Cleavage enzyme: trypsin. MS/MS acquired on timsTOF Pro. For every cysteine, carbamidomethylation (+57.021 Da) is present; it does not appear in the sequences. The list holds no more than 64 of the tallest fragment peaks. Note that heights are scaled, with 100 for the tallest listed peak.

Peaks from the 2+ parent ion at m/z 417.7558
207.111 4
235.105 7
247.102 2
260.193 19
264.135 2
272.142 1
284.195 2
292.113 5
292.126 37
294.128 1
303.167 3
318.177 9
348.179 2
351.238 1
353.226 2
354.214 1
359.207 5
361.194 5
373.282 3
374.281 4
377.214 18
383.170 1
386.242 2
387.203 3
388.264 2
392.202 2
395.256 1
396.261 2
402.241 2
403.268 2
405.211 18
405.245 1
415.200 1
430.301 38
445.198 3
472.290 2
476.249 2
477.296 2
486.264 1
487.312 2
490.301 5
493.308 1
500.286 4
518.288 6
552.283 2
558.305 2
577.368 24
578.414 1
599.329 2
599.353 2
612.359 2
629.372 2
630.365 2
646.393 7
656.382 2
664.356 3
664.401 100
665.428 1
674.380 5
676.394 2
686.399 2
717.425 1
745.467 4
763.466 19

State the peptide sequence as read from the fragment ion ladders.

The neutral mass is 833.497 Da for the 2+ precursor at m/z 417.7558.

y ladder (C-terminus first), start = water + proton (19.018):
y2 260.193: +241.175 = a mass that would fit K + L/I
y3 373.282: +113.089 = L/I
y4 430.301: +57.019 = G
y5 577.368: +147.067 = F
y6 664.401: +87.033 = S
y7 763.466: +99.065 = V
The gap from the last y ion to the whole peptide (MH+) is 71.04, which corresponds to A

Partial sequence: AVSFGL[gap 241.175]. Read L as L or I.

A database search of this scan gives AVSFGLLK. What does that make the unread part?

241.175 = LK (calculated 241.179)
Peptide mass: 833.501 Da (calculated).

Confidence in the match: 99%
Matched peaks: 207.111 -> internal-SF-28, 235.105 -> internal-SF, 260.193 -> y(2), 284.195 -> internal-GLL, 292.126 -> internal-SFG, 318.177 -> internal-FGL, 373.282 -> y(3), 377.214 -> a(4), 387.203 -> b(4)-18, 405.211 -> b(4), 430.301 -> y(4), 577.368 -> y(5), 646.393 -> y(6)-18, 664.401 -> y(6), 763.466 -> y(7)